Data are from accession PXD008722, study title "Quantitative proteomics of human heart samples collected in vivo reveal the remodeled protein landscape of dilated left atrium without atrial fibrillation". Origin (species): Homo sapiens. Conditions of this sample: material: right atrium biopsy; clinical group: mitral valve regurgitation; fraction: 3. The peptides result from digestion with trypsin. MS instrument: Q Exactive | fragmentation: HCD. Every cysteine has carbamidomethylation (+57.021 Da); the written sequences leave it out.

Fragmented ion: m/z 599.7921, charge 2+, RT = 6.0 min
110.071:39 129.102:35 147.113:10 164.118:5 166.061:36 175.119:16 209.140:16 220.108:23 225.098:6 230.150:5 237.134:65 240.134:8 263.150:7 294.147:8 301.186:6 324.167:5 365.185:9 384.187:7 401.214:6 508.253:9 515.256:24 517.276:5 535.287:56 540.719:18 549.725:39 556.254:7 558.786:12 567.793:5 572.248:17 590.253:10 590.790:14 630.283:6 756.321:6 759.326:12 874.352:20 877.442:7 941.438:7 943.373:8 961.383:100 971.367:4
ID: EKGKFEDM(ox)AK (90%)
Modifications: oxidation on M8 | Chemical formula: C51H83N13O18S | Calculated monoisotopic mass: 1197.5700 Da | Intensity explained: 16% | Bond coverage: 4 of 9
Peak identities: 129.102 is y1-H2O, 147.113 is y1, 230.150 is a2, 240.134 is b2-H2O, 301.186 is y3-CH4SO, 365.185 is y3, 567.793 is precursor-CH4SO++, 590.790 is precursor-H2O++, 756.321 is y6, 877.442 is y8-CH4SO, 941.438 is y8